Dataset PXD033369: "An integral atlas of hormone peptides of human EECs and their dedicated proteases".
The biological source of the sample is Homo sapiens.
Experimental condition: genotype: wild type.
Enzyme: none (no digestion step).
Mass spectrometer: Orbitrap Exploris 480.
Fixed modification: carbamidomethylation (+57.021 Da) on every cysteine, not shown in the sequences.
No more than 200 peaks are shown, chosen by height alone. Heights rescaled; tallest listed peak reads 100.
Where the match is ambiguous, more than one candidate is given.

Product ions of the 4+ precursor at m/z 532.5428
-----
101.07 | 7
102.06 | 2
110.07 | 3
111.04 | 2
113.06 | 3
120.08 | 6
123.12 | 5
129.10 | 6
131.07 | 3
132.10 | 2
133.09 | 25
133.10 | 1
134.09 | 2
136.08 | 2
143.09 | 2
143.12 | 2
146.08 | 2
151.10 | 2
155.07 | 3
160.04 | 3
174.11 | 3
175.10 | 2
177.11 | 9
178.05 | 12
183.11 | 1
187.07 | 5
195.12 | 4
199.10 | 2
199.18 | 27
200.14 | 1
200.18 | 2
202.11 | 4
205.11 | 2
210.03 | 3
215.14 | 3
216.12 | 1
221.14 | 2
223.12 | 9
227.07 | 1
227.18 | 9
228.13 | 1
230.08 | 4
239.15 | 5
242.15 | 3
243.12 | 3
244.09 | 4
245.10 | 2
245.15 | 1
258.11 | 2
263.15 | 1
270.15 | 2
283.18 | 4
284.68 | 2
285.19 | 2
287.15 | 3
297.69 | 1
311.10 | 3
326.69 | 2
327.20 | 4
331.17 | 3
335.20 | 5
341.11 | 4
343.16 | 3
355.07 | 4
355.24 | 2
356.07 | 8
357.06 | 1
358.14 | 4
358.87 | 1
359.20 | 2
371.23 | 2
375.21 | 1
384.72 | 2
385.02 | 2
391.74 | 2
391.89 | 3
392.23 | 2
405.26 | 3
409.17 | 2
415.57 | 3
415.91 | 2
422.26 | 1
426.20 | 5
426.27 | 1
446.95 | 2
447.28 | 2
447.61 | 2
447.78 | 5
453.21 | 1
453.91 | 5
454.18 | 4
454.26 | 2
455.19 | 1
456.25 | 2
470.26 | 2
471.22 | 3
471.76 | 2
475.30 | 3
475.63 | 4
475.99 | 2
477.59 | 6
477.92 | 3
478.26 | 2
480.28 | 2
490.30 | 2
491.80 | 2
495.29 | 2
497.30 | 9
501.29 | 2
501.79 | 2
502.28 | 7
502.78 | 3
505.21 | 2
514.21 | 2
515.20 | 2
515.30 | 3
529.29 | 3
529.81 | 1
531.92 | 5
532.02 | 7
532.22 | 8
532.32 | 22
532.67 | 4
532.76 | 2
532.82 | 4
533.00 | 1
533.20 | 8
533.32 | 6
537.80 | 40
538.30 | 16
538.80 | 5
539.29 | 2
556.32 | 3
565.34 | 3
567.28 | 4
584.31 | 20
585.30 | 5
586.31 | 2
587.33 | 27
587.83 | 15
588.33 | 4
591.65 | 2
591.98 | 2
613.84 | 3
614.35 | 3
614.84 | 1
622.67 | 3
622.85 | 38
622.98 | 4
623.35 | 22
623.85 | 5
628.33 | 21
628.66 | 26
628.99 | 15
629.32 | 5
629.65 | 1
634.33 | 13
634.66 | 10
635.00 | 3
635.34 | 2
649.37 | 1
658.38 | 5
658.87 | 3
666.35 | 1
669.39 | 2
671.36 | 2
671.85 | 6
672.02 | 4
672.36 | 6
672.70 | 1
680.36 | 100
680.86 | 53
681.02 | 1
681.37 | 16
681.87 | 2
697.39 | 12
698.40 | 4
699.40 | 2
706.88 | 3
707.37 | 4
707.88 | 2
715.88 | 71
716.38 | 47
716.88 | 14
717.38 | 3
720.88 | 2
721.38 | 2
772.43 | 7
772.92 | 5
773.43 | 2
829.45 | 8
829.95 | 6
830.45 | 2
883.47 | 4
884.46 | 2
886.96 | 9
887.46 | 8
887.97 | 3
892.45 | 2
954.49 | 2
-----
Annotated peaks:
y12²⁺ 680.36
y13²⁺ 715.88
y12²⁺ isotope 680.86
y13²⁺ isotope 716.38
y9²⁺ 537.80
y11²⁺ 622.85
a2 199.18
y10²⁺ 587.33
y11²⁺ isotope 623.35
b5 584.31
y9²⁺ isotope 538.30
y12²⁺ 2nd isotope 681.37
y10²⁺ isotope 587.83
y13²⁺ 2nd isotope 716.88
y17³⁺ 634.33
b6 697.39
y17³⁺ isotope 634.66
b2 227.18
y16²⁺ 886.96
y16²⁺ isotope 887.46
y15²⁺ 829.45
y8²⁺ 502.28
y14²⁺ 772.43
Imm-Q 101.07
y15²⁺ isotope 829.95
y12-NH3²⁺ 671.85
y13³⁺ 477.59
y18³⁺ isotope 672.36
y11²⁺ 2nd isotope 623.85
y14²⁺ isotope 772.92
internal-AD 187.07
y12³⁺ 453.91
y9²⁺ 2nd isotope 538.80
y18³⁺ 672.02
b5-NH3 567.28
y10²⁺ 2nd isotope 588.33
internal-QDN 358.14
b6 isotope 698.40
y13-NH3²⁺ 707.37
internal-DN 230.08
internal-QD 244.09
y11³⁺ 415.57
y10³⁺ 391.89
y13-H2O²⁺ 706.88
y16²⁺ 2nd isotope 887.97
internal-LQ 242.15
y13²⁺ 3rd isotope 717.38
y11-H2O²⁺ 613.84
internal-DNI 343.16
y11-H2O²⁺ isotope 614.35
y8²⁺ isotope 502.78
y17³⁺ 2nd isotope 635.00
y13³⁺ isotope 477.92
y9-NH3²⁺ 529.29
y16³⁺ 591.65
y14²⁺ 2nd isotope 773.43
y13-NH3²⁺ isotope 707.88
a2 isotope 200.18
y11³⁺ isotope 415.91
y12²⁺ 3rd isotope 681.87
b6 2nd isotope 699.40
b3 355.24
y16³⁺ isotope 591.98
a6 669.39
y17³⁺ 3rd isotope 635.34
y15²⁺ 2nd isotope 830.45
b9 954.49
internal-ADA 258.11
b4 470.26
y9³⁺ isotope 359.20
y12-H2O²⁺ 671.36
y13³⁺ 2nd isotope 478.26
y18³⁺ 2nd isotope 672.70
y7²⁺ 422.26
internal-AK 200.14
y9³⁺ 358.87
internal-NI 228.13
Peptide: LLQDNIADAVACAKRVVRD (confidence 99%)
Monoisotopic mass: 2126.1266 Da
Cleavages seen: 12 of 18
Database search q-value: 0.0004
Source protein: Lysozyme C (LYZ, P61626)
Position in protein: 102-120
Observed mass: 2126.142 Da